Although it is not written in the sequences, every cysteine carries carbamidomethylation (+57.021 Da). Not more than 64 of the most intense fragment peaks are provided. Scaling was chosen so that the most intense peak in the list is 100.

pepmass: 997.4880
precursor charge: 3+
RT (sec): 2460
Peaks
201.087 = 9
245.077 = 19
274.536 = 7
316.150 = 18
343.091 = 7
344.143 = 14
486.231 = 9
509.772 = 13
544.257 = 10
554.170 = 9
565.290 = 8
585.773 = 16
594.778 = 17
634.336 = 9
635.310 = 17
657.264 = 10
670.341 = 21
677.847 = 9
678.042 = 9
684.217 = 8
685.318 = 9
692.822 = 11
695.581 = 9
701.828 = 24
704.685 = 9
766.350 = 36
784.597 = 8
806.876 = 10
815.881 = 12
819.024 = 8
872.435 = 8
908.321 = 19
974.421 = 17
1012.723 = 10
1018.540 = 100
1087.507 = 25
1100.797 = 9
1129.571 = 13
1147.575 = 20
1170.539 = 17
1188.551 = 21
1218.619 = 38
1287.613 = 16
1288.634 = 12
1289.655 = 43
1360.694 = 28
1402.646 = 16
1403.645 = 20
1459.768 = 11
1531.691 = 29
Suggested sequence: EEARPFEDLTVDEVAAAEPSIDEKTTK
Confidence in the match: probable
Calculated mass: 2989.4404 Da; Error: +0.6 ppm; Explained intensity: 80%; Organism: Chaetomium thermophilum; Measured neutral mass: 2989.442 Da; Cleavage: one end was not made by the enzyme
Peak labels: 1018.540 (y(9)+); 509.772 (y(9)++); 1147.575 (y(10)+); 1218.619 (y(11)+); 1289.655 (y(12)+); 1360.694 (y(13)+); 1459.768 (y(14)+); 486.231 (b(4)+); 974.421 (b(8)+); 1087.507 (b(9)+); 544.257 (b(9)++); 1188.551 (b(10)+); 594.778 (b(10)++); 1287.613 (b(11)+); 1402.646 (b(12)+); 701.828 (b(12)++); 1531.691 (b(13)+); 766.350 (b(13)++); 815.881 (b(14)++); 1129.571 (y(10)-H2O+); 565.290 (y(10)-H2O++); 1170.539 (b(10)-H2O+); 585.773 (b(10)-H2O++); 635.310 (b(11)-H2O++); 692.822 (b(12)-H2O++); 806.876 (b(14)-H2O++); 201.087 (internal EA); 245.077 (internal ED); 316.150 (internal TVD); 344.143 (internal VDE); 670.341 (internal PSIDEK); 1403.645 (b(12)+ M+1)

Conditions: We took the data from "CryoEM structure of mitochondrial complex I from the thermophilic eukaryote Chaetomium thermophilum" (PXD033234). Sample: Thermochaetoides thermophila. Recorded for this sample: material: purified mitochondrial complex I. The peptides result from digestion with trypsin. The instrument in this experiment was Orbitrap Fusion Lumos; ions were fragmented by HCD.